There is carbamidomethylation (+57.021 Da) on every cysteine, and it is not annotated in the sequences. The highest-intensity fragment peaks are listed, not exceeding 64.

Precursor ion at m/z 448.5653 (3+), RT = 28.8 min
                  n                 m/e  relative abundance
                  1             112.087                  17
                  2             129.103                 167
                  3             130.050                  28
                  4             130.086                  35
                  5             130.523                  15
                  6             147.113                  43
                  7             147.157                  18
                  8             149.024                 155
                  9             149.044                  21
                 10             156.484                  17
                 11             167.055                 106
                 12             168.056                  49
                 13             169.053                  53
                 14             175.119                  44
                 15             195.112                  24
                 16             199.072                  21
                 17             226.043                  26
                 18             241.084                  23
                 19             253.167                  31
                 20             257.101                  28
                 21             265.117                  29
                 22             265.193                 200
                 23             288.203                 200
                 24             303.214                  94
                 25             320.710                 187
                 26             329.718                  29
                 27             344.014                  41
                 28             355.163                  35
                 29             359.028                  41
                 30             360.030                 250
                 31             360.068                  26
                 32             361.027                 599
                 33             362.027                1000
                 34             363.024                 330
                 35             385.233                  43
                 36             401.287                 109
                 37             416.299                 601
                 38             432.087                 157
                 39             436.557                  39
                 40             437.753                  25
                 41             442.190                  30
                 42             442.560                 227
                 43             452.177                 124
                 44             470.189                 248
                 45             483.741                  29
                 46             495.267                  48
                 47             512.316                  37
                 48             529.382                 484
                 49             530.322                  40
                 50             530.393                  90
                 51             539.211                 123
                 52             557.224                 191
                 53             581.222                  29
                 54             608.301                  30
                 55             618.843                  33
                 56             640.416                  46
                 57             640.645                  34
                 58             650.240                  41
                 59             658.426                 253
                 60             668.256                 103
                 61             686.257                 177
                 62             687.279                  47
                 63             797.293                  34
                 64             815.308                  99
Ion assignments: 112.087: immonium R-NH3 | 129.103: y1-H2O | 130.086: y1-NH3 | 147.113: y1 | 199.072: a2 | 265.193: y4++ | 303.214: y2 | 320.710: y5-H2O++ | 329.718: y5++ | 355.163: b3 | 385.233: y6-H2O++ | 416.299: y3 | 437.753: y7++ | 442.560: precursor-H2O+++ | 452.177: b4-H2O | 470.189: b4 | 495.267: y8++ | 529.382: y4 | 539.211: b5-H2O | 557.224: b5 | 640.416: y5-H2O | 658.426: y5 | 668.256: b6-H2O | 686.257: b6 | 797.293: b7-H2O | 815.308: b7
Proposed peptide: (pyro)-QDKDSEELLRK
Conf.: 0.99
Modifications: cyclisation to pyroglutamate on the N-terminus; Molecular formula: C56H94N16O22; Monoisotopic mass: 1342.6729 Da; Mass error: +0.9 ppm; Matched intensity: 48%; Source protein: Storkhead-box protein 1 (STOX1, Q6ZVD7); Organism: Homo sapiens; Neutral mass: 1342.674 Da; Order not shown by the fragments: Q1-K3

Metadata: The sample was sourced from Homo sapiens. Cleavage enzyme: trypsin. The experiment used HCD for fragmentation.